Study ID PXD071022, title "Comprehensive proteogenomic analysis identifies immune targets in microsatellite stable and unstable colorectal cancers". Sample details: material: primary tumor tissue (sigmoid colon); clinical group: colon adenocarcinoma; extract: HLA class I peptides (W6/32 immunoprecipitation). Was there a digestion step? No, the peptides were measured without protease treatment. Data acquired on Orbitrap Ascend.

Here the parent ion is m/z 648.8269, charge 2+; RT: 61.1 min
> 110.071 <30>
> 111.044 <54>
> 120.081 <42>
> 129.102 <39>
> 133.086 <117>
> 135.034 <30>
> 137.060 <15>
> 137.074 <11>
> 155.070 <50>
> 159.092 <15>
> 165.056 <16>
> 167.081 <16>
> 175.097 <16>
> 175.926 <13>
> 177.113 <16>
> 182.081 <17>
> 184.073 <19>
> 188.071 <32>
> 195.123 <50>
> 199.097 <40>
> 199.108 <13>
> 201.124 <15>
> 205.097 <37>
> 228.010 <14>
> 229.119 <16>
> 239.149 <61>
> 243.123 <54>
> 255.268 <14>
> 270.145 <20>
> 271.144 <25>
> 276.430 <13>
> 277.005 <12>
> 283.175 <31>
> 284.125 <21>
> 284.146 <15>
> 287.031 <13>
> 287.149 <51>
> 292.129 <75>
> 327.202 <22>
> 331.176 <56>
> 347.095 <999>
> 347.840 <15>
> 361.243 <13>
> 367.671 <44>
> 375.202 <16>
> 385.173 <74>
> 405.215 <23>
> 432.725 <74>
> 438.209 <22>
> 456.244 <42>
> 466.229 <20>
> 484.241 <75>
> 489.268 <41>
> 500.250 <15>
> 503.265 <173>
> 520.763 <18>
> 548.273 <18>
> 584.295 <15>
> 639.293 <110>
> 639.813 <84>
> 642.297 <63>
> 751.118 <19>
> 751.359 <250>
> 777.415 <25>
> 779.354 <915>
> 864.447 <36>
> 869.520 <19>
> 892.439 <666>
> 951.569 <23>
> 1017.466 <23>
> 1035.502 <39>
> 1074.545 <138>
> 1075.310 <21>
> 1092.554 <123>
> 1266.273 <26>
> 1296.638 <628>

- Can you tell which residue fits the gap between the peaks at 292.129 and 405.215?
  Subtraction gives 113.086, which matches the residue mass of leucine or isoleucine (L/I) (113.084).

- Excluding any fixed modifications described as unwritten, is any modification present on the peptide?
  None to report.

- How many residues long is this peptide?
  11 residues in total.

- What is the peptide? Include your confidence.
  REQGNGHIISW
Assignment confidence: 0.98

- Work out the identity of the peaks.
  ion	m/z
H immonium	110.071
W immonium	159.092
y1+	205.097
y2+	292.129
y3+	405.215
b8-NH3++	438.209
b9++	503.265
b6+	642.297
a7+	751.359
b7+	779.354
a8+	864.447
b8+	892.439
b10-H2O+	1074.545
b10+	1092.554
precursor+	1296.638

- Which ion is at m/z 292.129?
  The signal at m/z 292.129 corresponds to y2+, namely the last 2 residues (SW), charge 1+.

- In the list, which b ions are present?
  b6, b7, b8, b9 and b10.

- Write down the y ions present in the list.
  y1, y2 and y3.

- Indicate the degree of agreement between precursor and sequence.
  Expected m/z 648.8258; deviation +1.7 ppm.